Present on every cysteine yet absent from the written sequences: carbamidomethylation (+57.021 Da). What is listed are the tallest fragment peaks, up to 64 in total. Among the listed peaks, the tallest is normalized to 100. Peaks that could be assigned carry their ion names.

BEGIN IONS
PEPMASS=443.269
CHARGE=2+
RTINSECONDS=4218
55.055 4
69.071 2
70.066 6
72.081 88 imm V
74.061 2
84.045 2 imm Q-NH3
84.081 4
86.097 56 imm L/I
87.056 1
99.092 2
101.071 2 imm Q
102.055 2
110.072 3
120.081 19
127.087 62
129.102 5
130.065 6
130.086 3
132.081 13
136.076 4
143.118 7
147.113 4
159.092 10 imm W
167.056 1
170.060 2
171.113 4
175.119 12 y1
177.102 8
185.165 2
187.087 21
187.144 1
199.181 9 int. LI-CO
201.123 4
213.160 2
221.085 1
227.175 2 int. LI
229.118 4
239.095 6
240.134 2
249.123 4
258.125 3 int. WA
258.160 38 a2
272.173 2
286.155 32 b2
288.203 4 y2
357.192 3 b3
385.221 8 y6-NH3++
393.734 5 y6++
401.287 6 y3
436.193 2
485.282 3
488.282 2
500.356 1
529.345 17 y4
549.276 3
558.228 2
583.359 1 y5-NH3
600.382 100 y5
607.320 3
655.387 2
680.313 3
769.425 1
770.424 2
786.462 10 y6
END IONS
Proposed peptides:
  VWAQLIR: 99%
Chemical formula: C42H68N12O9; Calculated mass: 884.5232 Da; Explained intensity: 63%; Backbone bonds with an ion: 6 of 6; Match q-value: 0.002; Source protein: Endothelin-converting enzyme (CNAG_03935, J9VP38); Protein positions: 858-864; Species: Cryptococcus neoformans; Measured neutral mass: 884.523 Da; Order not fixed by the main ion series: none

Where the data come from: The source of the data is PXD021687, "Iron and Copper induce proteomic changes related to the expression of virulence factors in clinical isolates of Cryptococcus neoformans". The origin of the sample is Cryptococcus neoformans VNI. The study asks how combined iron and copper exposure changes the cytoplasmic proteome of two clinical isolates of Cryptococcus neoformans var. grubii VNI with high and low pathogenicity. Each isolate was grown in minimal medium with or without 50 µM iron plus 500 µM copper, in four biological replicates, and the conditions were compared by label-free quantitative proteomics. Experimental condition: strain: clinical isolate 2807 (VNI); material: cytoplasmic protein extract of yeast cells; medium: minimal medium. Protease: trypsin. Tandem mass spectra were obtained on Q Exactive HF.